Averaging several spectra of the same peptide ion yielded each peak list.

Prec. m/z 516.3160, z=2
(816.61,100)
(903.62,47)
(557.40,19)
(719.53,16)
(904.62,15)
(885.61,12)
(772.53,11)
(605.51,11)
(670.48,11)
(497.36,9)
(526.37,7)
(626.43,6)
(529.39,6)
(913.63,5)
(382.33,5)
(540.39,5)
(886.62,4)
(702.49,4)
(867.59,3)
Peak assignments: 605.51 -> y5 | 719.53 -> y6 +N | 816.61 -> y7 +P | 903.62 -> y8 +S | 526.37 -> b5 | 772.53 -> b7 +VF | 885.61 -> b8 +L | 702.49 -> y6-NH3 | 867.59 -> b8-H2O | 904.62 -> y8 13C
Peptide: KSPNVVFLK
Estimated confidence: confident
Close rivals: none in contention
PTMs: none
Explained intensity: 76%
Bond coverage: 7 of 8
Order taken from the database: V6-F7

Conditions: Species of origin: Zea mays. The fragments were produced by HCD. The fragment scans are low resolution (about ±0.5 m/z).